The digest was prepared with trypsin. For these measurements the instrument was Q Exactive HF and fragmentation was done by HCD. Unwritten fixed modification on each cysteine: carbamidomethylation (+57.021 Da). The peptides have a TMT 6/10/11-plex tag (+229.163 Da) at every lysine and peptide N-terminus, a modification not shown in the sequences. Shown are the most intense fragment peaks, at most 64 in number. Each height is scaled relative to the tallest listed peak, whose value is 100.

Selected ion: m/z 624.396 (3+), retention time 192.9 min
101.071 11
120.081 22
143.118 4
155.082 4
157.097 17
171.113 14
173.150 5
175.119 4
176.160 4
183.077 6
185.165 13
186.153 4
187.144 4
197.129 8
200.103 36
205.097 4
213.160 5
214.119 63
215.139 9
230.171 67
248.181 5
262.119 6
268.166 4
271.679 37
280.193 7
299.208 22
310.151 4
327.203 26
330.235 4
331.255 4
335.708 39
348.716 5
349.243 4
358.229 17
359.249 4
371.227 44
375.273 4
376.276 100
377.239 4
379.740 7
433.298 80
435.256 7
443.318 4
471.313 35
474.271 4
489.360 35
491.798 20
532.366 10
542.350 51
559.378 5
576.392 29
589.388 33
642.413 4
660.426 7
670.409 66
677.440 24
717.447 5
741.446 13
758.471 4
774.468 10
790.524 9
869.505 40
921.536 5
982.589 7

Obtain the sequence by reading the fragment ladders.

The precursor has m/z 624.396 and charge 3+, which gives a neutral mass of 1870.166 Da.

Series: y; read from: C-terminus; start: water plus a proton (19.018):
y1 376.276: +357.258 = K(+229.16)
y2 489.360: +113.084 = L/I
y3 576.392: +87.032 = S
y4 677.440: +101.048 = T
y5 790.524: +113.084 = L/I
Difference between MH+ and the last y ion: 1080.65 = residues left unassigned

From a start of one proton (1.007), the b ions read from the N-terminal end:
b1 358.229: +357.222 = Q with the terminal +229.16
b2 471.313: +113.084 = L/I
b3 542.350: +71.037 = A
b4 670.409: +128.059 = Q
b5 741.446: +71.037 = A
b6 869.505: +128.059 = Q
b7 982.589: +113.084 = L/I

Across the two ladders, b 982.589 to the complement of y 790.524: 99.07 = V

So the match is QLAQAQLVITSLK, and its mass works out to 1870.166 Da. Telling L from I takes more than these masses.

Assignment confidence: 99%
Marked peaks: 376.276: y1, 230.171: intact tag, 670.409: b4, 542.350: b3, 869.505: b6, 471.313: b2, 489.360: y2, 576.392: y3, 677.440: y4, 358.229: b1, 741.446: b5, 101.071: Imm-Q, 790.524: y5, 982.589: b7, 330.235: a1, 642.413: a4, 443.318: a2, 359.249: y1-17